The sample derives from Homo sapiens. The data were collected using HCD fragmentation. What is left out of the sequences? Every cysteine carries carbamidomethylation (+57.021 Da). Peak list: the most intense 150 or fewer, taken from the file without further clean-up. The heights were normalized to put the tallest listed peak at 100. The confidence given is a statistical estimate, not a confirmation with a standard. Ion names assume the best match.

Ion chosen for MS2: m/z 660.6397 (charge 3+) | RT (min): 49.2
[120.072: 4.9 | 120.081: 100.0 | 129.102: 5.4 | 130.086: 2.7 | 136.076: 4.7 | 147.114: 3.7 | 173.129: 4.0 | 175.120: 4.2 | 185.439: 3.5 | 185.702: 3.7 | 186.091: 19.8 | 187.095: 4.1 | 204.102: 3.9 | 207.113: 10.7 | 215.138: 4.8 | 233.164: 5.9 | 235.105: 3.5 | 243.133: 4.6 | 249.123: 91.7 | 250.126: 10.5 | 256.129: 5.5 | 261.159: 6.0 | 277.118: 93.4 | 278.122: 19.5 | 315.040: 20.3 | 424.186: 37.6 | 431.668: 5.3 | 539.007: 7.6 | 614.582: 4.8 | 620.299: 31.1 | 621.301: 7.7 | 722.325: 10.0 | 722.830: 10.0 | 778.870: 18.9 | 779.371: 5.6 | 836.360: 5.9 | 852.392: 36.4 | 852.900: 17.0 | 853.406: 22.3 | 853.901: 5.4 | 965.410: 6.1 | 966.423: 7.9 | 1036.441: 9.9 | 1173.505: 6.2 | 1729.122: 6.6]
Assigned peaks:
* 175.12 = y1 +R
* 620.30 = y4 +WQM
* 836.36 = y6 +TD
* 965.41 = y7 +E
* 1036.44 = y8 +A
* 1173.51 = y9 +H
* 722.33 = y12^2 +GVN
* 778.87 = y13^2 +L
* 852.39 = y14^2 +F
* 277.12 = b2 +FE
* 424.19 = b3 +F
* 249.12 = a2
* 233.16 = internal FL-CO
* 261.16 = internal FL
* 120.08 = Imm-F
* 250.13 = a2 13C
* 278.12 = b2 13C
* 621.30 = y4 13C
* 722.83 = y12^2 13C
* 779.37 = y13^2 13C
* 852.90 = y14^2 13C
* 853.41 = y14^2 13C2
* 853.90 = y14^2 13C3
Leading candidate: FEFLGVNHAETDWQMR
Posterior probability: 99%
Molecular formula: C89H126N24O26S | Monoisotopic mass: 1978.8996 Da | Explained intensity: 80% | Backbone bonds with an ion: 9 of 15 | Source protein: Glutamyl aminopeptidase (ENPEP, Q07075) | Neutral mass: 1978.897 Da